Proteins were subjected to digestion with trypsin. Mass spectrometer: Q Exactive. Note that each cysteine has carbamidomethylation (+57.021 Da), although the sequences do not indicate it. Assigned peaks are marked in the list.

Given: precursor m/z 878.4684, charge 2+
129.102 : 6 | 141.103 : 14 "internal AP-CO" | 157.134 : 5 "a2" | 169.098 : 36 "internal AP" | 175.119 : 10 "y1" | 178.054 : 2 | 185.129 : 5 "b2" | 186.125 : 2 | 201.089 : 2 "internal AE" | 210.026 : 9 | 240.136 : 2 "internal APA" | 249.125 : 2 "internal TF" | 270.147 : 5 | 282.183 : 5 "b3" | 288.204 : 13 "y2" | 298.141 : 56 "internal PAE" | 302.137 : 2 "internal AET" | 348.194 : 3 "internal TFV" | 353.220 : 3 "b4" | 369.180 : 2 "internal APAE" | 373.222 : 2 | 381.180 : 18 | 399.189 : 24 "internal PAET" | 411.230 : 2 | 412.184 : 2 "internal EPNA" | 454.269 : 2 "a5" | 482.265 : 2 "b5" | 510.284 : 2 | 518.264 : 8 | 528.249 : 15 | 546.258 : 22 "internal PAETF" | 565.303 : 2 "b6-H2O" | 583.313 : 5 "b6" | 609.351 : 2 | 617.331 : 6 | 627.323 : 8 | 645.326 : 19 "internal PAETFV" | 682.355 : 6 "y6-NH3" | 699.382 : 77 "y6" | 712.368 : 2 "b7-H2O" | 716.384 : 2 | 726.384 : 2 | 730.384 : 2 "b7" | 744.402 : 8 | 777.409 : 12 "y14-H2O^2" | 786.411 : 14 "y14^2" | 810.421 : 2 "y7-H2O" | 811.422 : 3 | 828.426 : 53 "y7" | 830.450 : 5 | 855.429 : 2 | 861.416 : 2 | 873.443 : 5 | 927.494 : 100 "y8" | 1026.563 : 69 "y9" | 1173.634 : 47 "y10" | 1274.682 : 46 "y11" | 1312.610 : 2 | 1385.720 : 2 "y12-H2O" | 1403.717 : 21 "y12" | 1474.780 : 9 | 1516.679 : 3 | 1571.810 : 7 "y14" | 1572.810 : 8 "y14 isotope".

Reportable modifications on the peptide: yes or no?
No, none to report.

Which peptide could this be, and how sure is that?
LAPAETFVVEPNAELR, probability 99%